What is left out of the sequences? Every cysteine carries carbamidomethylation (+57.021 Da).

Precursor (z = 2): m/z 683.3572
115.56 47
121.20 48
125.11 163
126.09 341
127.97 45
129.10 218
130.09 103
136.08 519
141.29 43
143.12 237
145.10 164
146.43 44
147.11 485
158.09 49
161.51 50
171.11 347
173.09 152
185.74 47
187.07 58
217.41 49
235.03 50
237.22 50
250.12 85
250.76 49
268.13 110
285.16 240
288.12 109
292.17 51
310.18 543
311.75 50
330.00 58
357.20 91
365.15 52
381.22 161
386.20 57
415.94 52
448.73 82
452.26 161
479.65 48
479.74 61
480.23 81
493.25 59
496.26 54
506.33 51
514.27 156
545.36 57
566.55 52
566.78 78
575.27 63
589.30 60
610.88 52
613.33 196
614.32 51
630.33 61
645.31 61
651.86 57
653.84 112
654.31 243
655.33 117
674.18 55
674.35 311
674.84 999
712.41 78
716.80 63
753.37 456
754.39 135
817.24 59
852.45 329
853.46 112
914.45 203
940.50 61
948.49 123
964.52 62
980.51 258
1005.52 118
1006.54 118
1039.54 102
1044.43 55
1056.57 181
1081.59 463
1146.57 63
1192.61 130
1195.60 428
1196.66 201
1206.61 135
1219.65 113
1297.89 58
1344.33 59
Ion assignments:
m/z 129.10: y1-H2O
m/z 130.09: y1-NH3
m/z 136.08: Y immonium
m/z 143.12: a1
m/z 147.11: y1
m/z 171.11: b1
m/z 187.07: internal DA
m/z 268.13: b2-NH3
m/z 285.16: b2
m/z 292.17: y2-H2O
m/z 310.18: y2
m/z 381.22: y3
m/z 386.20: b3
m/z 448.73: b8-H2O²⁺
m/z 452.26: y4
m/z 493.25: b9²⁺
m/z 496.26: b4-H2O
m/z 514.27: b4
m/z 589.30: y11-H2O²⁺
m/z 613.33: b5
m/z 654.31: y6
m/z 674.35: prec-H2O²⁺
m/z 674.84: prec-NH3²⁺
m/z 712.41: b6
m/z 753.37: y7
m/z 852.45: y8
m/z 914.45: b8
m/z 980.51: y9
m/z 1195.60: y11
Proposed sequence: [Acetyl]-KNTQVVSDAAYK - 99%
Molecular formula: C59H96N16O21 | Theoretical neutral mass: 1364.6936 Da | Bond coverage: 10 of 11 | Protein's organism: Homo sapiens | Measured neutral mass: 1364.700 Da | Stretches of unproven order: S7-D8

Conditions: The sample was obtained from Homo sapiens. Protein cleavage by trypsin. Fragmentation | HCD.